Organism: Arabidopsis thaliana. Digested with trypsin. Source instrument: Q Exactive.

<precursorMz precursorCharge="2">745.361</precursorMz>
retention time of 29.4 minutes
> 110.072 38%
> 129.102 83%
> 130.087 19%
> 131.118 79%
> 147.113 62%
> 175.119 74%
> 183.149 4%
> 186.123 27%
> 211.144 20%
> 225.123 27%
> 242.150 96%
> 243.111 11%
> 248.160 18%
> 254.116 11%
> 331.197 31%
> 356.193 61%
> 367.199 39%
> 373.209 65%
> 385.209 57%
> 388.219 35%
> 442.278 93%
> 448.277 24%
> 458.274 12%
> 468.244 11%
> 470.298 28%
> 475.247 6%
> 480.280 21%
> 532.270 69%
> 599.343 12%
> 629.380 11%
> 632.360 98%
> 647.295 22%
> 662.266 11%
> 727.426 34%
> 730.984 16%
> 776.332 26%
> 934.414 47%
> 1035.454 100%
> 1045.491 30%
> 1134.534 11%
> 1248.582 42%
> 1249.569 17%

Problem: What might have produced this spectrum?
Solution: LQNVTSAEDGSGPSK [very strong, 99%]

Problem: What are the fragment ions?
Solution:
y1 147.113
y3 331.197
y4 388.219
y5 475.247
y6 532.270
y7 647.295
y8 776.332
y10 934.414
y11 1035.454
y12 1134.534
y13 1248.582
b2 242.150
b3 356.193
y1-H2O 129.102
y1-NH3 130.087
b2-NH3 225.123

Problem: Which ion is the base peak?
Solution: m/z 1035.454 is y11: the last 11 residues (TSAEDGSGPSK), charge 1+.

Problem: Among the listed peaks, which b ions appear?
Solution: b2 and b3.